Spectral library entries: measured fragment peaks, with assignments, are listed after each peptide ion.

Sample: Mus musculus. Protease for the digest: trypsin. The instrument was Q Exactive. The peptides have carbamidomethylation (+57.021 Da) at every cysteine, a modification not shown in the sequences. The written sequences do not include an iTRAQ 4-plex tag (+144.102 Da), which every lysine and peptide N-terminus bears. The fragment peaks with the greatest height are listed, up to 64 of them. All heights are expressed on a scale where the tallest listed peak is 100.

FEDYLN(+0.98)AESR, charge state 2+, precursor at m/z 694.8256
101.071 5
110.071 12
120.081 10 immonium F
129.066 7
136.076 36 immonium Y
145.108 27 whole tag
158.092 8 y1-NH3
171.076 5
173.092 7
175.119 28 y1
187.071 5
189.087 7
199.071 8
202.130 5
212.103 9
217.082 22
230.113 7
230.197 6
231.060 5
245.125 8 y2-NH3
246.156 7
255.145 5
258.193 12
262.151 30 y2
270.108 7
291.214 17
292.177 7 b1
314.098 5
315.214 5
327.130 8
329.230 10
332.108 20
345.225 5
358.681 7
385.134 7
403.143 6 N(+0.98)AES internal
404.226 9
418.224 40
428.300 8
432.221 72
442.156 11
462.230 38 y4
490.278 23
503.295 18
524.267 6
531.290 98
536.248 29 b3
553.292 28
581.287 100
605.325 5
666.358 13
671.315 6 a4
690.341 6 y6
699.309 8 b4
716.356 50
744.351 96
853.404 24 y7
857.435 15
914.456 24
927.422 11 b6
968.433 10 y8
1044.476 5
1097.474 18 y9
1244.542 34
Probability correct: 0.99

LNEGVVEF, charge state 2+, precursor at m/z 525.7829
102.055 10 immonium E
120.081 53 immonium F
136.076 6
145.108 7 whole tag
161.092 3
165.055 2
166.086 53 y1
175.119 6
182.081 3
201.124 9 VE-CO internal
229.118 12 VE internal
230.198 3 a1
231.113 21
258.091 3
258.193 9 b1
259.108 2
265.165 4
272.172 4
273.168 3
277.118 44 y2-H2O
279.170 5
279.654 3
291.215 6
295.128 2 y2
301.114 4 NEG internal
344.205 7
372.236 8 b2
378.248 3
387.248 3
407.204 2
410.223 4
415.242 44
473.284 4 a3
492.294 3
497.254 2
501.280 18 b3
507.239 2
520.290 4
529.322 3
545.342 2
557.300 4
558.301 100 b4
581.317 21
591.326 3
622.303 2
628.375 2
629.375 30 a5
639.356 2 b5-H2O
643.352 2
644.330 4
648.348 2
656.369 3
657.370 83 b5
672.326 22
680.386 4
693.278 2
705.370 14
721.373 2
728.443 3 a6
743.400 4
756.438 17 b6
771.396 6
818.454 3
885.482 3 b7
Probability correct: 0.99